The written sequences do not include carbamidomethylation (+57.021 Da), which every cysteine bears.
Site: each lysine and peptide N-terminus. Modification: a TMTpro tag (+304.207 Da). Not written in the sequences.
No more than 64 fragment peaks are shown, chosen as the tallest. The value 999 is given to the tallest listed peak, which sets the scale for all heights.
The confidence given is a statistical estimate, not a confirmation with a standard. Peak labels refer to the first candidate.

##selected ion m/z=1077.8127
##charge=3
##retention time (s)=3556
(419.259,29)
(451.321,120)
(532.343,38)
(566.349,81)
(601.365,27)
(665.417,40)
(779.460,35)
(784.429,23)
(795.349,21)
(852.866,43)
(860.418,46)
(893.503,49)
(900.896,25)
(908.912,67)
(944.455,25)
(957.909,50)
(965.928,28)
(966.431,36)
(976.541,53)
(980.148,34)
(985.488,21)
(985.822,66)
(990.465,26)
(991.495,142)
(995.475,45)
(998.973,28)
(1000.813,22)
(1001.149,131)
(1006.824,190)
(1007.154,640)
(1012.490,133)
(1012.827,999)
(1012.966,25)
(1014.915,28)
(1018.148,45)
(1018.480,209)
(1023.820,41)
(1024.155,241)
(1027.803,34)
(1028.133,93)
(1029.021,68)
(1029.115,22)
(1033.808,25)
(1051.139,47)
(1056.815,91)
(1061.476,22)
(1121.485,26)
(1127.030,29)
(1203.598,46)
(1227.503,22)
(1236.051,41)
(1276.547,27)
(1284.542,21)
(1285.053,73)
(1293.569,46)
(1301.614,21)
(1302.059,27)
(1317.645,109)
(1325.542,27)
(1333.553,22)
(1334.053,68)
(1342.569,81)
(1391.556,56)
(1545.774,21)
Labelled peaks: y14++ 1012.490; y1+ 451.321; y8+ 1317.645; y2+ 566.349; b19++ M+1 1334.053; b13-H3PO4++ 908.912; y6-CH4SO+ 976.541; y5+ 893.503; y7+ 1203.598; y3+ 665.417; b2+ 532.343; b14-H3PO4++ M+1 966.431; y4+ 779.460; b1+ 419.259; b14-H3PO4++ 965.928; b14++ 1014.915; b3-H3PO4+ 601.365; b19++ 1333.553; b11-H3PO4++ 795.349
Interpretation: NLS[Phospho]NS[Phospho]NNHNNNNINYM[Oxidation]NNVDK
Estimated probability: 99%
Competing matches: none found
PTMs: phosphorylation on S3, phosphorylation on S5 and oxidation on M16 | Chemical formula: C113[13C]14H203N37[15N]4O51P2S | Calculated monoisotopic mass: 3230.4099 Da | Error: +2.0 ppm | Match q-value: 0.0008 | Protein: Uncharacterized protein (PF3D7_1014900, Q8IJP6) | Protein positions: 1218-1238 | Organism: Plasmodium falciparum

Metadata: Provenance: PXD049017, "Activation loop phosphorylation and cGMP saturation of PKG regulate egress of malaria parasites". Origin (species): Plasmodium falciparum 3D7. Conditions of this sample: strain: 3D7; material: schizonts; treatment: compound 2 for 2 h then washout for 15 min; extract: phosphopeptides (SMOAC TiO2 and Fe-NTA), high pH reversed-phase fraction; tmt mix: PKG-GFP control, pkg T695A and pkg T695E lines (rapamycin treated), 3 biological x 2 technical replicates; fraction: 4. The digestion used trypsin. The peptide ions were fragmented by CID; the mass spectrometer was Orbitrap Eclipse.